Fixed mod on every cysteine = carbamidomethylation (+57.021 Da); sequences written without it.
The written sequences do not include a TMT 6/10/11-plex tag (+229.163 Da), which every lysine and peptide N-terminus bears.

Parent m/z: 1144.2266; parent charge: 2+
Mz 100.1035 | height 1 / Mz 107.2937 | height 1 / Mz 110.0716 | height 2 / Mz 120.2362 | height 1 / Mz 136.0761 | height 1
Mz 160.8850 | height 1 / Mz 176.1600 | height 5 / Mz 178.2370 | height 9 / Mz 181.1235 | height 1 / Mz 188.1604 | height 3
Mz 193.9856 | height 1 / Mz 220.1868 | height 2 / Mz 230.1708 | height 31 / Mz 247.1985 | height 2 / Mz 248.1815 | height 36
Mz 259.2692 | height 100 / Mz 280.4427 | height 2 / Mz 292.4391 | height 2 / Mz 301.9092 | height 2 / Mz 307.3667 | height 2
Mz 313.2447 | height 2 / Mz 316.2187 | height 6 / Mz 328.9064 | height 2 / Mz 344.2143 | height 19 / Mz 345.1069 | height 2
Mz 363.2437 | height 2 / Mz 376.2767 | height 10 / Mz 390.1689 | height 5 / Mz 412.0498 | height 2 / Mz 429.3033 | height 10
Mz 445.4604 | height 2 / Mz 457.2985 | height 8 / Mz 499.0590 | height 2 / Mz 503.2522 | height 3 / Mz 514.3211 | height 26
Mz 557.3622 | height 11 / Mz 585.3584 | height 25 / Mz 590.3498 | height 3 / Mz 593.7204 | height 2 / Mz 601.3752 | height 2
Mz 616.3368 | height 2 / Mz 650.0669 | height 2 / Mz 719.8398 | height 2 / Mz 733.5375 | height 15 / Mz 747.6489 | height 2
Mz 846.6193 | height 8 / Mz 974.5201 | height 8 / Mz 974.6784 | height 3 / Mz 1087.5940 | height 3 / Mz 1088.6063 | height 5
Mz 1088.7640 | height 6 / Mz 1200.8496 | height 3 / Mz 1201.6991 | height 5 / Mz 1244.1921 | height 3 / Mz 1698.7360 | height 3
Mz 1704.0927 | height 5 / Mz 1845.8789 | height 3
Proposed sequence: NLGAPYELLLQIKK
Certainty: secure, 99%
PTMs: only the fixed ones
Formula: C99[13C]12H186N21[15N]3O26
Calculated monoisotopic mass: 2286.4284 Da
Mass error: +4.5 ppm
Matched intensity: 46%
Backbone bonds with an ion: 10 of 13
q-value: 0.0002
Protein: Pyridoxal 5'-phosphate synthase subunit PdxS (pdxS, P37527)
Protein positions: 188-201
Protein's organism: Bacillus subtilis
Precursor neutral mass: 2286.439 Da
Ions assigned: 136.08 is immonium Y; 230.17 is intact tag; 316.22 is a1; 344.21 is b1; 376.28 is y1; 390.17 is internal PYE; 429.30 is a2; 457.30 is b2; 503.25 is internal PYEL; 514.32 is b3; 557.36 is a4; 585.36 is b4; 616.34 is internal PYELL; 733.54 is y2; 846.62 is y3; 974.52 is b7; 974.68 is y4; 1087.59 is b8; 1200.85 is y6

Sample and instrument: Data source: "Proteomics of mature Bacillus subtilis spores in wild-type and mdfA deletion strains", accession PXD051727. Material from Bacillus subtilis PY79 was analysed. The sample: strain: PY79; material: mature spores; extract: high pH reversed-phase peptide fraction; fraction: 8. The protease used was trypsin. Analysis was carried out on Orbitrap Fusion.